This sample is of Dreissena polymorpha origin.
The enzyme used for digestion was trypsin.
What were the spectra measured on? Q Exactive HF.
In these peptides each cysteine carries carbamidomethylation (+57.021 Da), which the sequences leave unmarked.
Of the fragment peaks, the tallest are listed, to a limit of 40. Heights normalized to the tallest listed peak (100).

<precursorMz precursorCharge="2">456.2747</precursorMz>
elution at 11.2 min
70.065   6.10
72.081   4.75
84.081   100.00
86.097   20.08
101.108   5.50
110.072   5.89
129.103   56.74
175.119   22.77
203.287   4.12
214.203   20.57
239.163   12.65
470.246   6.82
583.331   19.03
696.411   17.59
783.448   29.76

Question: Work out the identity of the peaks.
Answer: 175.119 (y1), 470.246 (y4), 583.331 (y5), 696.411 (y6), 783.448 (y7), 101.108 (a1), 84.081 (Imm-K-NH3), 86.097 (Imm-L/I), 110.072 (Imm-H)

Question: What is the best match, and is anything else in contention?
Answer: KSLLASHR (99%)

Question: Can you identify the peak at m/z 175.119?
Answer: The peak at m/z 175.119 comes from y1, that is, the last residue (R), charge 1+.